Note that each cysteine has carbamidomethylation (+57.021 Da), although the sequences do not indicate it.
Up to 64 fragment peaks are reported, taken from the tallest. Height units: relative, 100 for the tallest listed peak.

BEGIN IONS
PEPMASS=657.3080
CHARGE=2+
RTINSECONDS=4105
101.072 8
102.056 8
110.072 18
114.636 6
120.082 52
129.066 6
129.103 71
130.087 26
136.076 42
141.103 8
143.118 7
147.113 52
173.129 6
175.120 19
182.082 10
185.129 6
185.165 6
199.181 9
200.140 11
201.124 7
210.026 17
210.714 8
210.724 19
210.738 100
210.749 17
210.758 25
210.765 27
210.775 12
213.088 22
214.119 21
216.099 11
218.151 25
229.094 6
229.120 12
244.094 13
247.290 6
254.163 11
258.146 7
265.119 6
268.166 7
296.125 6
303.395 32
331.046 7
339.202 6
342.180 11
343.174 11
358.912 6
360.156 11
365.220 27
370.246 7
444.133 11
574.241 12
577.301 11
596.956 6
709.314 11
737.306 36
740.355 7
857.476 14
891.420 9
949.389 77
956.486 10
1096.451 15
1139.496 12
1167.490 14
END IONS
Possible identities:
- RADACYPDFAK [90%]
Elemental formula: C57H84N16O18S
Calculated mass: 1312.5870 Da
Precursor error: +11.0 ppm
Intensity explained: 47%
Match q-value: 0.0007
Taxon: Drosophila melanogaster
Measured neutral mass: 1312.601 Da
Matched peaks: 120.082 -> immonium F; 129.103 -> y1-H2O; 130.087 -> y1-NH3; 136.076 -> immonium Y; 147.113 -> y1; 200.140 -> y2-H2O; 201.124 -> y2-NH3; 218.151 -> y2; 343.174 -> b3; 360.156 -> b6-H2O²⁺; 365.220 -> y3; 574.241 -> b5; 577.301 -> y5; 709.314 -> a6; 737.306 -> b6; 740.355 -> y6; 949.389 -> b8; 1096.451 -> b9; 1139.496 -> y10-H2O; 1167.490 -> b10

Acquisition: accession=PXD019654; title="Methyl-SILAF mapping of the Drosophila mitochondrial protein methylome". Source species: Drosophila melanogaster. The peptides come from proteins digested with trypsin. The fragments were produced by HCD.